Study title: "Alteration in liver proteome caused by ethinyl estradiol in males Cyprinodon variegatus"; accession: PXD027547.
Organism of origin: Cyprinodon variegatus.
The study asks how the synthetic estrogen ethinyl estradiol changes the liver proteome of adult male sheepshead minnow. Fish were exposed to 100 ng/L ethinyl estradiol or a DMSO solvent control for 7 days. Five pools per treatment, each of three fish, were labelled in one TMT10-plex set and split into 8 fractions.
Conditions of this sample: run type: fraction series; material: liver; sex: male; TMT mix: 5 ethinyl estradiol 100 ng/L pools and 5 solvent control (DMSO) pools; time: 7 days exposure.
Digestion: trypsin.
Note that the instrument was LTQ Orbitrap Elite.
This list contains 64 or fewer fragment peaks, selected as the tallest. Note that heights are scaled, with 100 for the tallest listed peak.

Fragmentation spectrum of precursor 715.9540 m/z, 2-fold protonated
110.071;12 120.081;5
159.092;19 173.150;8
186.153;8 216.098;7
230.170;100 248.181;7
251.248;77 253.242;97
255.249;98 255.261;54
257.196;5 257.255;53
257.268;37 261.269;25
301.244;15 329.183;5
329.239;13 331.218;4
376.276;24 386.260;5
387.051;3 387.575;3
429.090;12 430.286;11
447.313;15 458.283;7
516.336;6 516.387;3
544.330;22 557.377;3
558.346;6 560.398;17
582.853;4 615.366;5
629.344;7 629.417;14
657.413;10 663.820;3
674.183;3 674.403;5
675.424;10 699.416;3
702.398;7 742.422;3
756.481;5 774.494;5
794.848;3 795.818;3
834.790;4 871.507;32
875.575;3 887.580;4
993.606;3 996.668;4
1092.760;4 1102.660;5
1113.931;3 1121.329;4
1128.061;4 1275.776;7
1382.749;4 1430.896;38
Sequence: [TMT6plex]-VTNIVDIAK[TMT6plex]
Certainty: 99%
Modifications: a TMT 6/10/11-plex tag on the N-terminus and a TMT 6/10/11-plex tag on K9
Monoisotopic mass: 1429.8910 Da
Precursor mass error: +1.7 ppm
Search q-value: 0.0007
Taxon: Cyprinodon variegatus
Observed mass: 1429.893 Da
Cleavage: one end was not made by the enzyme
Order not shown by the fragments: none
Assignments:
* 230.170 = cleaved tag
* 301.244 = a(1)+
* 329.239 = b(1)+
* 376.276 = y(1)+
* 430.286 = b(2)+
* 447.313 = y(2)+
* 516.336 = a(3)+
* 544.330 = b(3)+
* 560.398 = y(3)+
* 629.417 = a(4)+
* 657.413 = b(4)+
* 675.424 = y(4)+
* 756.481 = b(5)+
* 774.494 = y(5)+
* 871.507 = b(6)+
* 887.580 = y(6)+
* 1102.660 = y(8)+
* 1430.896 = prec+